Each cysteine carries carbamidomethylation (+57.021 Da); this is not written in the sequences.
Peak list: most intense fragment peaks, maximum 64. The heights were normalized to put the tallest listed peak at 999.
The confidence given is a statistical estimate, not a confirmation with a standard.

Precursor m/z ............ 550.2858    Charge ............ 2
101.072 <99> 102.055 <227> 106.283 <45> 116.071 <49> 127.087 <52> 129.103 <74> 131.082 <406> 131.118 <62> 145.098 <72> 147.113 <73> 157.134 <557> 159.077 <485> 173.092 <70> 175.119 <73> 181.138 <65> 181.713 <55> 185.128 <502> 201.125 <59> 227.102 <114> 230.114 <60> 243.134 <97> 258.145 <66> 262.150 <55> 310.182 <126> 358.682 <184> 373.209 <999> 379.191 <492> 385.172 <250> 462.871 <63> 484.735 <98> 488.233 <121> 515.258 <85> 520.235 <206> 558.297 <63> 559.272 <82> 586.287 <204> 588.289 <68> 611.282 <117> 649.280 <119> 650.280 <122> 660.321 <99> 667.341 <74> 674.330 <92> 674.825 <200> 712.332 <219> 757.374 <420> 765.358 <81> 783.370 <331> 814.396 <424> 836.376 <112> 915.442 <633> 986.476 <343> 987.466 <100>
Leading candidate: IATGPTADPEK 99%
Mods: none; Chemical formula: C47H78N12O18; Calculated monoisotopic mass: 1098.5557 Da; Mass error: +1.2 ppm; Intensity explained: 67%; Cleavages seen: 9 of 10; Protein: CREB-binding protein (CREBBP, Q92793); Position in protein: 340-350; Order not shown by the fragments: P9-E10
Marked peaks: 102.055 [imm E], 129.103 [y1-H2O], 131.082 [int TG-CO], 145.098 [int AT-CO], 147.113 [y1], 157.134 [a2], 159.077 [int TG], 173.092 [int AT], 185.128 [b2], 227.102 [int PE], 230.114 [int ATG], 258.145 [y2-H2O], 373.209 [y3], 379.191 [y7^2], 385.172 [int PTAD], 484.735 [y10-H2O^2], 488.233 [y4], 559.272 [y5], 660.321 [y6], 757.374 [y7], 814.396 [y8], 915.442 [y9], 986.476 [y10]

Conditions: The sample material stems from Homo sapiens. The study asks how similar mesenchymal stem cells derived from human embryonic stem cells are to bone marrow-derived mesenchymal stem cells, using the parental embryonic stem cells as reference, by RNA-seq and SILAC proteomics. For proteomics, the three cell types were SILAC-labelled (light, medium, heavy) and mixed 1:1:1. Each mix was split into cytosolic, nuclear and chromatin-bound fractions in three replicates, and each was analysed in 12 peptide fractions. Experimental condition: material: cultured cells; method: SILAC triplex (light, medium, heavy), Q Exactive HCD DDA; mixed cell types: embryonic stem cells, embryonic stem cell-derived MSC, bone marrow-derived MSC; extract: chromatin-bound protein fraction; fraction: 2. Fragmentation by HCD.